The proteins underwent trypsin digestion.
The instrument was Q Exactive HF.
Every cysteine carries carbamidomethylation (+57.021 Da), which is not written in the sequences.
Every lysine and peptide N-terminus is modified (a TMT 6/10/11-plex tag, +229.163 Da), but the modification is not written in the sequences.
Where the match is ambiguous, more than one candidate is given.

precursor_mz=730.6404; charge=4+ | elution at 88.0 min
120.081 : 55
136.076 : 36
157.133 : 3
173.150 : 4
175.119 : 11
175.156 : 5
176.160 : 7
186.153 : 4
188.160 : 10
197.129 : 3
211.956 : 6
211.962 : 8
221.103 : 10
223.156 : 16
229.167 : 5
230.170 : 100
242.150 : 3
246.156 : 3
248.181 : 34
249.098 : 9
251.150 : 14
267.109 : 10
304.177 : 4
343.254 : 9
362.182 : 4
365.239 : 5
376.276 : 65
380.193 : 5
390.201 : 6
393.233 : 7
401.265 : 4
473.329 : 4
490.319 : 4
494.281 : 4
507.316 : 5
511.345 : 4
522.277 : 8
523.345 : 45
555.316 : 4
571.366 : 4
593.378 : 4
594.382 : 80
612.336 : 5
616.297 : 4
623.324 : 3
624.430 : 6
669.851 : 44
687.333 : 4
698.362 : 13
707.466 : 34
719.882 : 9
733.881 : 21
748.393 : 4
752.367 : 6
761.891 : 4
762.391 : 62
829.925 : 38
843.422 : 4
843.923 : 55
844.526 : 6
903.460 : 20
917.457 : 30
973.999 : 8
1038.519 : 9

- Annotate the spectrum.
  376.276 = y1+ +K | 523.345 = y2+ +F | 594.382 = y3+ +A | 707.466 = y4+ +L | 844.526 = y5+ +H | 393.233 = b1+ +Y | 522.277 = b2+ +E | 623.324 = b3+ +T | 752.367 = b4+ +E | 555.316 = b5++ +K | 612.336 = b6++ +N | 669.851 = b7++ +N[+0.9840] | 698.362 = b8++ +G | 733.881 = b9++ +A | 762.391 = b10++ +G | 843.923 = b11++ +Y | 917.457 = b12++ +F | 973.999 = b13++ +L | 1038.519 = b14++ +E | 365.239 = a1+ | 494.281 = a2+ | 223.156 = internal HL-CO | 249.098 = internal EH-H2O | 251.150 = internal HL | 267.109 = internal EH | 362.182 = internal LEH-H2O | 380.193 = internal LEH | 390.201 = internal FLE | 120.081 = Imm-F | 136.076 = Imm-Y | 230.170 = whole tag

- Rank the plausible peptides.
  YETEKNN[+0.9840]GAGYFLEHLAFK 0.98